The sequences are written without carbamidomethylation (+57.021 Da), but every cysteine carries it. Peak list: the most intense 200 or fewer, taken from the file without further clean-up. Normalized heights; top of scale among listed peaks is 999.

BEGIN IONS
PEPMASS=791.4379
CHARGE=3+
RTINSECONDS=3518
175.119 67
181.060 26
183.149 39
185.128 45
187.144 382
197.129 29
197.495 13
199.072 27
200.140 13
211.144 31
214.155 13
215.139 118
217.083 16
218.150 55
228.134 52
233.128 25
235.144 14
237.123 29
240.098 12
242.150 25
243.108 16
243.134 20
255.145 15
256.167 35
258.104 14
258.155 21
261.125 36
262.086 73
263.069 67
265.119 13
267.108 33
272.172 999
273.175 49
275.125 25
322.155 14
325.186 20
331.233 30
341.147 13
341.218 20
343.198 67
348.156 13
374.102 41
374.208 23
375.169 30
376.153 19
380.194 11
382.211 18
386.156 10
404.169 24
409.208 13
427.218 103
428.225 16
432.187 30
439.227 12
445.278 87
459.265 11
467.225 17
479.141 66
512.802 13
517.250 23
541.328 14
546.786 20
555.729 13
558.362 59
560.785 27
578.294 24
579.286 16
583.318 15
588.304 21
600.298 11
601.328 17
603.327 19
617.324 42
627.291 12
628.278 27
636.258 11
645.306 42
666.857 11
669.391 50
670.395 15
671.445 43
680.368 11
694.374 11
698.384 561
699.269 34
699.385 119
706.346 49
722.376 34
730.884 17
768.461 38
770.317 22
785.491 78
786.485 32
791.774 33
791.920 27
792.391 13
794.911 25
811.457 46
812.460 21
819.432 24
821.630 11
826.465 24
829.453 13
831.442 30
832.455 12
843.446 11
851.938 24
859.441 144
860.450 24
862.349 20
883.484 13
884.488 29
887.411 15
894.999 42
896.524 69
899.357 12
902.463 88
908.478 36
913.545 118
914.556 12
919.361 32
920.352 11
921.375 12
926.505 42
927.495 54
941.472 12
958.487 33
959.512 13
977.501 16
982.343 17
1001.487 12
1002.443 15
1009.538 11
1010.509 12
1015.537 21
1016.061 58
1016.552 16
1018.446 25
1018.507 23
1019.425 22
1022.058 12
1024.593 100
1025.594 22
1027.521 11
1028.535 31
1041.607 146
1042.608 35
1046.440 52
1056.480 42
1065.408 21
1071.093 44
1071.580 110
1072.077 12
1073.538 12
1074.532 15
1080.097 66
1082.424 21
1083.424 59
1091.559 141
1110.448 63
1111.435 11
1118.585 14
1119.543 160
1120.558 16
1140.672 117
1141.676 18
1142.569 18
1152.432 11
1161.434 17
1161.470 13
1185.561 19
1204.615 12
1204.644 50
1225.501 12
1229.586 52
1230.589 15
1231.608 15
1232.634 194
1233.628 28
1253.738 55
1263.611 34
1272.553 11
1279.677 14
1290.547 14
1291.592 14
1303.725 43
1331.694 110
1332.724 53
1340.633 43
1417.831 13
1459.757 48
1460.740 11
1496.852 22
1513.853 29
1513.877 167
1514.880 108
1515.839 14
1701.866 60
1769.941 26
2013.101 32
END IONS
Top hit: TLQIEHHPYLVQQNLLNLAK (99%)
Modifications: none; Molecular formula: C108H174N30O30; Calculated mass: 2371.3012 Da; Intensity explained: 37%; Backbone bonds with an ion: 14 of 19; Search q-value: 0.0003; Source protein: NADP-dependent oxidoreductase domain-containing protein (SMACR_04649, A0A8S8ZGR5); Taxon: Sordaria macrospora; Termini: one end was not made by the enzyme
Peak identities: 187.144 a(2) | 1232.634 b(10) | 1513.877 y(13) | 1119.543 b(9) | 1041.607 y(9) | 859.441 b(7) | 1091.559 a(9) | 913.545 y(8) | 215.139 b(2) | 1140.672 y(10) | 1331.694 b(11) | 1514.880 y(13) iso1 | 1024.593 y(9)-NH3 | 445.278 y(4) | 785.491 y(7) | 896.524 y(8)-NH3 | 343.198 b(3) | 1701.866 b(14) | 558.362 y(5) | 1253.738 y(11) | 218.150 y(2) | 1204.644 a(10) | 1459.757 b(12) | 1071.093 y(18)-NH3 2+ | 671.445 y(6) | 768.461 y(7)-NH3 | 1042.608 y(9) iso1 | 722.376 b(6) | 2013.101 y(17)-NH3 | 831.442 a(7) | 331.233 y(3) | 197.129 b(2)-H2O | 1233.628 b(10) iso1 | 860.450 b(7) iso1 | 404.169 int EHH | 374.208 int PYL | 517.250 int IEHH | 1025.594 y(9)-NH3 iso1 | 1496.852 y(13)-NH3 | 325.186 b(3)-H2O | 341.218 int LVQ | 1141.676 y(10) iso1 | 541.328 y(5)-NH3 | 512.802 y(9)-NH3 2+ | 200.140 y(2)-H2O | 914.556 y(8) iso1 | 380.194 int IEH | 386.156 int EHH-H2O

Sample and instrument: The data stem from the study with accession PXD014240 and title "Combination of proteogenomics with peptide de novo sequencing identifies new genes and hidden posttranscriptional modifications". The sample material stems from Sordaria macrospora. Sample details: strain: R19027 (wild type); genotype: wild type; genome: PRJNA391581; material: mycelium; time: 7 days; medium: BMM liquid medium; method: trypsin digestion, pH 8. Digestion was done with trypsin.